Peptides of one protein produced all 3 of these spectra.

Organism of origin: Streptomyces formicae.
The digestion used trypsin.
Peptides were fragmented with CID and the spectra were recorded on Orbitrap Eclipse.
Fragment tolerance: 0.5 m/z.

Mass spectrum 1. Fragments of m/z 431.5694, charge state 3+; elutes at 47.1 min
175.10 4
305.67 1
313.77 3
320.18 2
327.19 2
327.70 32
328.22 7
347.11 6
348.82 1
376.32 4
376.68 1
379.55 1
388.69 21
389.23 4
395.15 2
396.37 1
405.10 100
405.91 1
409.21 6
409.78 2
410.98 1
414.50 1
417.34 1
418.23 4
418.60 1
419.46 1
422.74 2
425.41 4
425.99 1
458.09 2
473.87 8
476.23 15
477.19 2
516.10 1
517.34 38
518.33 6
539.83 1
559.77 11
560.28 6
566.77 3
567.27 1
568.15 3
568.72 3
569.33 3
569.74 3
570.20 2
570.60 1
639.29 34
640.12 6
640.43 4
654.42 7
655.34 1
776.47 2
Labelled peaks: 175.10 = y(1) +R; 347.11 = y(3) +GD; 476.23 = y(4) +E; 639.29 = y(5) +Y; 320.18 = y(5)++; 388.69 = y(6)++ +H; 418.23 = b(1) +(tmtpro)-L; 517.34 = b(2) +V; 654.42 = b(3) +H; 327.70 = b(3)++; 409.21 = b(4)++ +Y; 473.87 = b(5)++ +E; 559.77 = b(7)++ +GD; 477.19 = y(4) iso1; 518.33 = b(2) iso1; 640.12 = y(5) iso1; 655.34 = b(3) iso1
Plausible peptides:
* (tmtpro)-LVHYEGDR: confident

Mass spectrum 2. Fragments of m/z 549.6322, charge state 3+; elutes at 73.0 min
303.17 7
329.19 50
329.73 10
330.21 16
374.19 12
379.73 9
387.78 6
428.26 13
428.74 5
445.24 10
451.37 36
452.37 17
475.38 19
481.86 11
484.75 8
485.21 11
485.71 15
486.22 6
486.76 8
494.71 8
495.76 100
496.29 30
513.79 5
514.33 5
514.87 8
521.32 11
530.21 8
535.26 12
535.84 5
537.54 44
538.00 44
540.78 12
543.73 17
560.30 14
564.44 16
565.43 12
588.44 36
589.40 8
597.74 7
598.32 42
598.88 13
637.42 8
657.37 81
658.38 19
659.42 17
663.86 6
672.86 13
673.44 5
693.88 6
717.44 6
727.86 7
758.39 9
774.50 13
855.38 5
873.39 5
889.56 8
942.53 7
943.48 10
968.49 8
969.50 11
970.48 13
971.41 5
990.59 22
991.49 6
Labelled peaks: 303.17 = y(2) +QR; 374.19 = y(3) +A; 560.30 = y(4) +W; 657.37 = y(5) +P; 329.19 = y(5)++; 758.39 = y(6) +T; 379.73 = y(6)++; 873.39 = y(7) +D; 494.71 = y(8)++ +D; 530.21 = y(9)++ +A; 475.38 = b(2) +(tmtpro)-AV; 588.44 = b(3) +L; 774.50 = b(5) +AD; 889.56 = b(6) +D; 445.24 = b(6)++; 990.59 = b(7) +T; 495.76 = b(7)++; 637.42 = b(9)++ +PW; 672.86 = b(10)++ +A; 428.26 = y(7)-H2O++; 970.48 = y(8)-H2O; 521.32 = y(9)-H2O++; 663.86 = b(10)-H2O++; 543.73 = parent-H2O+++; 589.40 = b(3) iso1; 658.38 = y(5) iso1; 991.49 = b(7) iso1
Plausible peptides:
* (tmtpro)-AVLADDTPWAQR: confident

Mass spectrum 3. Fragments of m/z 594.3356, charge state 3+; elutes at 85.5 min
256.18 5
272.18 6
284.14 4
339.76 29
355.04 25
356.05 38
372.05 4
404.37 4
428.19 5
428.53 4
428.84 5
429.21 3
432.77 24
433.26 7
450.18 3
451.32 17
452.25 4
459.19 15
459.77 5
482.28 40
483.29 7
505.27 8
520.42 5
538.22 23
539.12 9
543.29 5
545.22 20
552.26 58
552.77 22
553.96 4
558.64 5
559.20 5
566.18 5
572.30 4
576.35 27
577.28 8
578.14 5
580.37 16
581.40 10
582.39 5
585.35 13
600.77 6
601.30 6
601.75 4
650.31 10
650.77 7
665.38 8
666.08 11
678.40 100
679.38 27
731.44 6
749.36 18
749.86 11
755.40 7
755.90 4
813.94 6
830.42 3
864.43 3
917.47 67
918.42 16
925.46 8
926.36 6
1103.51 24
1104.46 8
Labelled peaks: 272.18 = y(2) +PR; 482.28 = y(4) +PL; 581.40 = y(5) +V; 678.40 = y(6) +P; 339.76 = y(6)++; 864.43 = y(7) +W; 432.77 = y(7)++; 404.37 = b(1) +(tmtpro)-V; 505.27 = b(2) +T; 731.44 = b(4) +PE; 917.47 = b(6) +GE; 459.19 = b(6)++; 1103.51 = b(7) +W; 552.26 = b(7)++; 600.77 = b(8)++ +P; 650.31 = b(9)++ +V; 755.40 = b(11)++ +PL; 585.35 = b(3)-NH3; 450.18 = b(6)-H2O++; 543.29 = b(7)-H2O++; 483.29 = y(4) iso1; 582.39 = y(5) iso1; 679.38 = y(6) iso1; 918.42 = b(6) iso1; 1104.46 = b(7) iso1
Plausible peptides:
* (tmtpro)-VTPEGEWPVPLPR: confident

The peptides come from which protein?
Beta-galactosidase (KY5_6360c, A0A291QIJ0).

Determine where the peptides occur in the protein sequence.
LVHYEGDR (440-447), AVLADDTPWAQR (651-662), VTPEGEWPVPLPR (801-813).

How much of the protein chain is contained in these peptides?
33 of the 958 residues, or 3%.